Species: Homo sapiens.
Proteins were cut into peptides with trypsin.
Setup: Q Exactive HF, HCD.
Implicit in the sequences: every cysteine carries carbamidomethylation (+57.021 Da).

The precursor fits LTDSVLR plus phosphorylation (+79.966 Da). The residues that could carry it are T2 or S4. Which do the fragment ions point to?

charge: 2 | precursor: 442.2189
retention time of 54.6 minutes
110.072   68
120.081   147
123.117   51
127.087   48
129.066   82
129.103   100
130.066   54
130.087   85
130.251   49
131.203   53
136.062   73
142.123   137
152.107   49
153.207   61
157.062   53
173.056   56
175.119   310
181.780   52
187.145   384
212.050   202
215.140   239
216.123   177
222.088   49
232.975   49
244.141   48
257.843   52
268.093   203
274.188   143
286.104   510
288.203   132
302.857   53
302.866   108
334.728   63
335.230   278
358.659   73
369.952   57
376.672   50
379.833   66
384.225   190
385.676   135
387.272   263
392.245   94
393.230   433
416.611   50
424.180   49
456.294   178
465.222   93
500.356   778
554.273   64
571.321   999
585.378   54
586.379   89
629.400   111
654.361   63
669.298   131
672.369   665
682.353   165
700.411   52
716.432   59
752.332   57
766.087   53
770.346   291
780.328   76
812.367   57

The evidence from b2+ at 215.140, y4+ at 554.273 and y5+ at 669.298 fits S4 and not T2. Site = S4; peptide = LTDS(ph)VLR.

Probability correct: 99%
Peak assignments: 175.12: y1+, 187.15: a2+, 215.14: b2+, 288.20: y2+, 376.67: y6-H2O++, 385.68: y6++, 387.27: y3+, 393.23: precursor-H3PO4++, 456.29: y4-H3PO4+, 554.27: y4+, 571.32: y5-H3PO4+, 669.30: y5+, 672.37: y6-H3PO4+, 752.33: y6-H2O+, 770.35: y6+